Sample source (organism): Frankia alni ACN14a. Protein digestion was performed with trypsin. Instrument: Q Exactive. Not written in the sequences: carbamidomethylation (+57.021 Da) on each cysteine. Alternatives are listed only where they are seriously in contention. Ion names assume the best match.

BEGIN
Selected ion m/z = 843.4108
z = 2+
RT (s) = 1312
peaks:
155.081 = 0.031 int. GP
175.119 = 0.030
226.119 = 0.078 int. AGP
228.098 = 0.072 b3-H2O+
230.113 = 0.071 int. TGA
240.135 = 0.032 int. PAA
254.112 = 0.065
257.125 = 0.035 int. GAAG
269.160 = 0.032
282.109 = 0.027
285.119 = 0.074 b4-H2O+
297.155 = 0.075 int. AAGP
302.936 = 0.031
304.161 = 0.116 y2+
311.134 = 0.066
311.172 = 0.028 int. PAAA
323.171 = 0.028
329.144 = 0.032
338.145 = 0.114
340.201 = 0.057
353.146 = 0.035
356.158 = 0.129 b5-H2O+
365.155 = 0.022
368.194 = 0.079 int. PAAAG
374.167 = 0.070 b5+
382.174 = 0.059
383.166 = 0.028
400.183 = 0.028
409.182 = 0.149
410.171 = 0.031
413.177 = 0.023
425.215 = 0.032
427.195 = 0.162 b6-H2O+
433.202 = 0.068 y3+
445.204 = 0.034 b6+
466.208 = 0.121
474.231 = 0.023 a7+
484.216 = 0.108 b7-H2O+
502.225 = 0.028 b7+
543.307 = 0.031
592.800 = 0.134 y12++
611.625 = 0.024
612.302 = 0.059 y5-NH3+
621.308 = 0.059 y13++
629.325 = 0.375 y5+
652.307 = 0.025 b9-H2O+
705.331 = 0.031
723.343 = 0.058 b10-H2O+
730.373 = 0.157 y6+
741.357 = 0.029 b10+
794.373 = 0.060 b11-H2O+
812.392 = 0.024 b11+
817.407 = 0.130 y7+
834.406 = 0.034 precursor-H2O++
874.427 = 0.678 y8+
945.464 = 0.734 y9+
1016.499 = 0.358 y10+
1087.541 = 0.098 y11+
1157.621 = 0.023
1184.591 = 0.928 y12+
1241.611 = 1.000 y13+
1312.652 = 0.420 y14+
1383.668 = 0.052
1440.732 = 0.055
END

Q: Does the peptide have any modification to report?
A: No.

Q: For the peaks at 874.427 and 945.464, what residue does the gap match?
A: Here the gap is 71.037, a match for alanine (A) with its residue mass of 71.037.

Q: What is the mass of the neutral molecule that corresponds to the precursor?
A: 1684.807 Da, which is the difference m/z − 1.00728 multiplied by 2.

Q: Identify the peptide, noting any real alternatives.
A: GSTGAAGPAAAGSTPVERE (near certain, 99%)